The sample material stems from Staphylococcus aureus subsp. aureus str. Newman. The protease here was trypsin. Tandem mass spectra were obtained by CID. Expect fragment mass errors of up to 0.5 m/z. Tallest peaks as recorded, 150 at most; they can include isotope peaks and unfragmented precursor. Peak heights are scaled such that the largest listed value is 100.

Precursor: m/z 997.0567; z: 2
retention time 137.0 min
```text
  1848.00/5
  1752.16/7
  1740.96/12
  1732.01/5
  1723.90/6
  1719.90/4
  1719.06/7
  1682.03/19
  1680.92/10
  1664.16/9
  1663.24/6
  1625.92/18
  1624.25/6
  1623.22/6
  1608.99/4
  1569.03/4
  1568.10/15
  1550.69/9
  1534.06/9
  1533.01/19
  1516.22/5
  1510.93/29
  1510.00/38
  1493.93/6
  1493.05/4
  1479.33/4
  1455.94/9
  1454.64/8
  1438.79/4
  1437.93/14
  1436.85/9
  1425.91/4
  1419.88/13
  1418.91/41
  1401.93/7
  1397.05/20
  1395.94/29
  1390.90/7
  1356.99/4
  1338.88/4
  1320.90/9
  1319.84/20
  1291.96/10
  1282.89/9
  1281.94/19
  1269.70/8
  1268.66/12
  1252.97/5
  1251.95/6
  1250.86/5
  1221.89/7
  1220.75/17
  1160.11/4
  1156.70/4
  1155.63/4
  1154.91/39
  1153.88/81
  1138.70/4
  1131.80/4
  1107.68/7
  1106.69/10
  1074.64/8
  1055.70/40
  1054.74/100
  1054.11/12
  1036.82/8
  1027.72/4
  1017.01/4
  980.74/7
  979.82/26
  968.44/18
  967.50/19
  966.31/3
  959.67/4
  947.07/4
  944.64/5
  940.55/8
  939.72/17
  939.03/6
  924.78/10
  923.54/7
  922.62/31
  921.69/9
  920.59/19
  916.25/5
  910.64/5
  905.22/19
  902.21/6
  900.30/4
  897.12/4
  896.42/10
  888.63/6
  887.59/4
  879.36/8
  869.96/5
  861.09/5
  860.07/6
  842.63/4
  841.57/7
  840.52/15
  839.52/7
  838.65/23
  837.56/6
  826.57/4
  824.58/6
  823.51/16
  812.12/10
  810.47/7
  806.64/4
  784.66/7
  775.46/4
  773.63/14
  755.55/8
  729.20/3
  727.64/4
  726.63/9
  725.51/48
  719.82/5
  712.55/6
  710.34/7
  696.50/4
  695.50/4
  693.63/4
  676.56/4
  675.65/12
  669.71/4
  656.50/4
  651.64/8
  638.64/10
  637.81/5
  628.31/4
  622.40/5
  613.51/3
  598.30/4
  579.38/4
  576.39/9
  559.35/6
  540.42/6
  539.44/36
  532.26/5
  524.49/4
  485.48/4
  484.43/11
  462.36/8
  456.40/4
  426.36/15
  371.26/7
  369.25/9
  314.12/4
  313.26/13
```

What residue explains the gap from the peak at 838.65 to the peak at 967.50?
Difference 128.85, in line with glutamate (E) (residue mass 129.04).

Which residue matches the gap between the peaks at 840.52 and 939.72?
The observed gap, 99.20, agrees with the residue mass of valine (V), 99.07.

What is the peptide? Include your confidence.
AIADINNQVSELSVLIASK[Label:13C(6)15N(2)] [near certain]

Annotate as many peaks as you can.
| m/z | ion |
|---|---|
| 313.26 | y3 |
| 371.26 | b4 |
| 426.36 | y4 |
| 456.40 | a5 |
| 484.43 | b5 |
| 485.48 | b5 isotope |
| 539.44 | y5 |
| 540.42 | y5 isotope |
| 598.30 | b6 |
| 638.64 | y6 |
| 695.50 | b7-NH3 |
| 712.55 | b7 |
| 725.51 | y7 |
| 726.63 | y7 isotope |
| 755.55 | y14(2+) |
| 812.12 | y15(2+) |
| 823.51 | b8-NH3 |
| 824.58 | b8-NH3 isotope |
| 838.65 | y8 |
| 839.52 | y8 isotope |
| 840.52 | b8 |
| 841.57 | b8 isotope |
| 905.22 | y17(2+) |
| 922.62 | b9-NH3 |
| 923.54 | b9-NH3 isotope |
| 939.72 | b9 |
| 940.55 | b9 isotope |
| 967.50 | y9 |
| 1036.82 | y10-H2O |
| 1054.74 | y10 |
| 1055.70 | y10 isotope |
| 1138.70 | b11-NH3 |
| 1153.88 | y11 |
| 1154.91 | y11 isotope |
| 1155.63 | b11 |
| 1250.86 | b12-H2O |
| 1268.66 | b12 |
| 1269.70 | b12 isotope |
| 1281.94 | y12 |
| 1282.89 | y12 isotope |
| 1338.88 | b13-NH3 |
| 1395.94 | y13 |
| 1397.05 | y13 isotope |
| 1436.85 | b14-H2O |
| 1437.93 | b14-NH3 |
| 1438.79 | b14-NH3 isotope |
| 1510.00 | y14 |
| 1510.93 | y14 isotope |
| 1568.10 | b15 |
| 1569.03 | b15 isotope |
| 1680.92 | b16 |
| 1752.16 | b17 |